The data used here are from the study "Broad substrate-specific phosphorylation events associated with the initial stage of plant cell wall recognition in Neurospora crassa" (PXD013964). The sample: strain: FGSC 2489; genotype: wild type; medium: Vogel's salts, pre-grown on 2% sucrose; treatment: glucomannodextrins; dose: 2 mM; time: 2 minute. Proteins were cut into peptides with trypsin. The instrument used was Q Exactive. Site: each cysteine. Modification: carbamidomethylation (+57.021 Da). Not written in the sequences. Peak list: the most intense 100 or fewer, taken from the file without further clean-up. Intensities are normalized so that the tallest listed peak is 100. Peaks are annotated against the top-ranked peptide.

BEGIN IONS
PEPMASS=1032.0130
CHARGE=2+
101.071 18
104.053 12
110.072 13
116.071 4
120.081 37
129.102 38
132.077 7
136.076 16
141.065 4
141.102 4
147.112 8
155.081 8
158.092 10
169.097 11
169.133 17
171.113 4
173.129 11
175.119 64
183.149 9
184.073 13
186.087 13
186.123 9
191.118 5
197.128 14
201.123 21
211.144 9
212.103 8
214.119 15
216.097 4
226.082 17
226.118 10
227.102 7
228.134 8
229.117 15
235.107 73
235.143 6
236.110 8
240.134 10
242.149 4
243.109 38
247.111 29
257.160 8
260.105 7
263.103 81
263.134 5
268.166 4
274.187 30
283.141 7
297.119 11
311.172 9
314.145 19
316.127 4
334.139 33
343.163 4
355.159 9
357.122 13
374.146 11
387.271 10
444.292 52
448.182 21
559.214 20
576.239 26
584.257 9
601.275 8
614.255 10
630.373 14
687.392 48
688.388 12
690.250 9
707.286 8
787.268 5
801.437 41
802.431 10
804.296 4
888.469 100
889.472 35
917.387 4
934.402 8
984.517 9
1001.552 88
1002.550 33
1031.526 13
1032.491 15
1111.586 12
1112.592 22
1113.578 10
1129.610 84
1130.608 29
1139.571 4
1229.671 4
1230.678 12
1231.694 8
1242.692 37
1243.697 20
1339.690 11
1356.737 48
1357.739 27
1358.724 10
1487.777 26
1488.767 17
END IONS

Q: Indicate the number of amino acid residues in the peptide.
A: 18 residues.

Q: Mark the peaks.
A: y(1) +R (175.119); y(2) +V (274.187); y(3) +I (387.271); y(4) +G (444.292); y(5) +W (630.373); y(6) +G (687.392); y(7) +N (801.437); y(8) +S (888.469); y(9) +L (1001.552); y(10) +Q (1129.610); y(11) +L (1242.692); y(12) +N (1356.737); y(13) +M (1487.777); b(2) +DF (263.103); b(3) +A (334.139); b(4) +N (448.182); b(5) +Q (576.239); b(6) +M (707.286); b(8) +NL (934.402); y(1)-NH3 (158.092); y(2)-NH3 (257.160); y(9)-NH3 (984.517); y(10)-NH3 (1112.592); b(3)-H2O (316.127); b(5)-NH3 (559.214); b(6)-NH3 (690.250); b(7)-NH3 (804.296); b(8)-NH3 (917.387); a(2) (235.107); internal GI (171.113); internal LS-CO (173.129); internal AN (186.087); internal LS (201.123); internal NL (228.134); internal LQ (242.149); internal NQ (243.109); internal QM (260.105); internal ANQ (314.145); internal NQM (374.146); imm Q (101.071); imm M (104.053); imm F (120.081); a(2) iso1 (236.110); y(8) iso1 (889.472); y(9) iso1 (1002.550); y(10) iso1 (1130.608); y(11) iso1 (1243.697); y(12) iso1 (1357.739)

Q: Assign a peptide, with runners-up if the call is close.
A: DFANQMNLQLSNGWGIVR
P(correct): 99%

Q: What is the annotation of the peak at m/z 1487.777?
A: m/z 1487.777, ion y(13), the last 13 residues (MNLQLSNGWGIVR), charge 1+.

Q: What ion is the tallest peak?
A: The ion at m/z 888.469 is y(8), corresponding to the last 8 residues (SNGWGIVR), charge 1+.